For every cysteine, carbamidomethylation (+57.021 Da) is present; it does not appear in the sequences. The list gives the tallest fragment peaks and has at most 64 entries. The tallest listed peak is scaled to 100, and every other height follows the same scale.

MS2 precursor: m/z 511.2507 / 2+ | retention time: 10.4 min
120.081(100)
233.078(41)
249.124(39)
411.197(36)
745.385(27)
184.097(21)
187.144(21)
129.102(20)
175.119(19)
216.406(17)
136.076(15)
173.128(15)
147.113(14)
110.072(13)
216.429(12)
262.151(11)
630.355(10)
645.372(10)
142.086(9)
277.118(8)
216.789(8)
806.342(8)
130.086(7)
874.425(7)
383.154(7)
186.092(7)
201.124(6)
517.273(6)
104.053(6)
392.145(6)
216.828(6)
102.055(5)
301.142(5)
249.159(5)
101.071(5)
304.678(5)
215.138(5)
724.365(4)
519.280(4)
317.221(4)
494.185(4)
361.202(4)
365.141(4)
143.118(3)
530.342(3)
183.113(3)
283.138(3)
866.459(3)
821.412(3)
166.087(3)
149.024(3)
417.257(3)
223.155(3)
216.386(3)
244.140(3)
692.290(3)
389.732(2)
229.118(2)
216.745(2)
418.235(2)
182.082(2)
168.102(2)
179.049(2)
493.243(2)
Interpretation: FEDLNK(+100.02)R 99%
Elemental formula: C44H68N12O16
Theoretical neutral mass: 1020.4876 Da
Mass error: -0.8 ppm
Intensity explained: 36%
Backbone bonds with an ion: 5 of 6
Observed mass: 1020.487 Da
Order not shown by the fragments: N5-K6
Labelled peaks:
y1	175.119
y3	517.273
y4	630.355
y5	745.385
y6	874.425
b2	277.118
b3	392.145
a2	249.124
E immonium	102.055
F immonium	120.081

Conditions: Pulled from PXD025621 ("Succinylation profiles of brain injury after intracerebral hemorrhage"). Origin (species): Mus musculus. Conditions of this sample: strain: C57BL/6; material: brain tissue; treatment: sham (saline injection); time: 3 days after surgery; extract: succinyllysine-enriched peptides. The digest was prepared with trypsin. Fragmentation by HCD; spectra measured on Q Exactive HF.